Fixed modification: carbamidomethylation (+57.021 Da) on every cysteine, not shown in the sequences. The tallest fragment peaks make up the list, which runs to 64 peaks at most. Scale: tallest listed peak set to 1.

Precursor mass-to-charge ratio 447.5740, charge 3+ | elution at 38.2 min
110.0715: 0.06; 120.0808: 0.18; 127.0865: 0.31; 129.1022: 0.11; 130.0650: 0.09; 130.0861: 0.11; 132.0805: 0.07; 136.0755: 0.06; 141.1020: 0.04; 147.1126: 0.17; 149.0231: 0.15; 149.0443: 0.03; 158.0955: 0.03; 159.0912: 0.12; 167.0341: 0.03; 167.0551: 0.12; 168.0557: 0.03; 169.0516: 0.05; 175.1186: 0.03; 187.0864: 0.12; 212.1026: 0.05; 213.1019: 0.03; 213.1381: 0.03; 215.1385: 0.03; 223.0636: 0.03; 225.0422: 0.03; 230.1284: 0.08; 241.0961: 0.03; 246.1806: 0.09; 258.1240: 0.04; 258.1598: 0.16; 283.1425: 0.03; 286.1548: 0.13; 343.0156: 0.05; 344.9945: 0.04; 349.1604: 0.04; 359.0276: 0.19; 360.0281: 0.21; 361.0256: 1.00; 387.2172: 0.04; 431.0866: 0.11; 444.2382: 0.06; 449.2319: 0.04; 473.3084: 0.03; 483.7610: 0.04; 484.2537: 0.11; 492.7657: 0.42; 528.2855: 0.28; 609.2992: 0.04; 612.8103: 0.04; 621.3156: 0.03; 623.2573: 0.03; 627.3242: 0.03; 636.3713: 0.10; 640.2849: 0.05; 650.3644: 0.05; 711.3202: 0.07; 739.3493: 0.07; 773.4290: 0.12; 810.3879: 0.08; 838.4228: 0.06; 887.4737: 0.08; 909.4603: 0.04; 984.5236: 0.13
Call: VWAPNHYQVVK (confident)
PTMs: none; Molecular formula: C64H93N17O15; Precursor error: -2.6 ppm; Taxon: Homo sapiens; Neutral mass: 1339.700 Da; Residues the ladder does not order: V1-W2, Q8-V9
Peak annotations: 110.07 is Imm-H; 129.10 is y_1-H2O; 130.09 is y_1-NH3; 136.08 is Imm-Y; 147.11 is y_1; 159.09 is Imm-W; 246.18 is y_2; 258.16 is a_2; 286.15 is b_2; 349.16 is internal-PNH; 387.22 is y_6^2; 444.24 is y_7^2; 473.31 is y_4; 484.25 is y_8-NH3^2; 492.77 is y_8^2; 528.29 is y_9^2; 612.81 is y_10-NH3^2; 636.37 is y_5; 640.28 is internal-PNHYQ; 739.35 is internal-PNHYQV; 773.43 is y_6; 887.47 is y_7; 984.52 is y_8

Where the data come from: Taxonomy: Homo sapiens. Tandem mass spectra were obtained by HCD.